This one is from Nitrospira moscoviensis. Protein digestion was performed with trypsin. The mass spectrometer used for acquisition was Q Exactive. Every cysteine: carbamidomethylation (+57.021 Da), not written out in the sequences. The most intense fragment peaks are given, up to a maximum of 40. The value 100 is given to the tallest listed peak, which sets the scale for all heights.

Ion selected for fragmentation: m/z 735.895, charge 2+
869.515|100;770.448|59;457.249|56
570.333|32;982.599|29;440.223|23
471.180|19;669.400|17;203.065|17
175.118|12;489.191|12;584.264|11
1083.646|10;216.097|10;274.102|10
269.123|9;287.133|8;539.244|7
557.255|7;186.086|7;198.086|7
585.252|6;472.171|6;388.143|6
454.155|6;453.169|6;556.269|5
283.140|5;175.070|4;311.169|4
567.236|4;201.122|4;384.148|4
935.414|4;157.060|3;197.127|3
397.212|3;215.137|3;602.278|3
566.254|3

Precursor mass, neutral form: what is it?
1469.775 Da. Working: subtract the proton mass 1.00728 from the m/z, then multiply by 2.

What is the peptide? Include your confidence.
* SDANTIVTVLPGQR (confidence 0.99)

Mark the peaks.
175.118 is y1, 457.249 is y4, 570.333 is y5, 669.400 is y6, 770.448 is y7, 869.515 is y8, 982.599 is y9, 1083.646 is y10, 203.065 is b2, 274.102 is b3, 388.143 is b4, 489.191 is b5, 602.278 is b6, 440.223 is y4-NH3, 471.180 is b5-H2O, 584.264 is b6-H2O, 585.252 is b6-NH3, 175.070 is a2, 186.086 is int AN, 197.127 is int TI-H2O, 198.086 is int NT-H2O, 201.122 is int VT, 215.137 is int TI, 216.097 is int NT, 269.123 is int ANT-H2O, 283.140 is int PGQ, 287.133 is int ANT

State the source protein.
Tyrosine--tRNA ligase (tyrS, A0A0K2GCB0), residues 373 to 386.